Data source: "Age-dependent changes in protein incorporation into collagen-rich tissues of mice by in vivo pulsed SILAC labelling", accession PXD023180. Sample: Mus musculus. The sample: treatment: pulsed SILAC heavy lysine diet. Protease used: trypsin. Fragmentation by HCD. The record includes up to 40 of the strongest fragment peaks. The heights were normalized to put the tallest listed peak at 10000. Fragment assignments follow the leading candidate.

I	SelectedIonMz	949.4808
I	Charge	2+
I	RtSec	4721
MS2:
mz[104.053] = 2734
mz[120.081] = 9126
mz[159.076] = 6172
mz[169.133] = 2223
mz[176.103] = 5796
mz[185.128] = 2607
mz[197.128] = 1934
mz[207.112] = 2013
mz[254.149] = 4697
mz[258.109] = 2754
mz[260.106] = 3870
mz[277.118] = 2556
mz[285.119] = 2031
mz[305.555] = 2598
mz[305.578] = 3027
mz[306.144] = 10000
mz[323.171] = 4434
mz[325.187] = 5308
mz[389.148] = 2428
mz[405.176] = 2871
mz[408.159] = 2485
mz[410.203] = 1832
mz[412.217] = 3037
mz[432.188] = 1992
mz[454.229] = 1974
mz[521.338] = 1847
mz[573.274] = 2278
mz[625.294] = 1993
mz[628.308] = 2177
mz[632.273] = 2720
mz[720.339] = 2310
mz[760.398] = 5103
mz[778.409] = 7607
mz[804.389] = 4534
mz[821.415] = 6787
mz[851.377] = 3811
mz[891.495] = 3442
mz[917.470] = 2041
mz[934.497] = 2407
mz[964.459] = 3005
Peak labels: 306.144 y(2)-NH3 | 120.081 imm. F | 821.415 y(8) | 159.076 y(1)-NH3 | 176.103 y(1) | 325.187 PVGA internal | 254.149 PVG internal | 804.389 y(8)-NH3 | 323.171 y(2) | 260.106 MQ internal | 851.377 b(7) | 412.217 PVGAS internal | 964.459 b(8) | 405.176 QEF internal | 258.109 QE internal | 104.053 imm. M | 185.128 b(2) | 277.118 EF internal | 408.159 EFM internal | 389.148 MQE internal | 934.497 y(9) | 720.339 b(6) | 573.274 b(5) | 169.133 PV-CO internal | 917.470 y(9)-NH3 | 625.294 y(6) | 197.128 PV internal | 410.203 y(3)
Match: LAMQEFMILPVGASSFR[Deamidated]
Match probability: 90%
Mods: citrullination on R17; Calculated monoisotopic mass: 1896.9478 Da; Precursor mass error: -0.4 ppm; Matched intensity: 74%; Bonds covered: 10 of 16; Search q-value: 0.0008; Precursor neutral mass: 1896.947 Da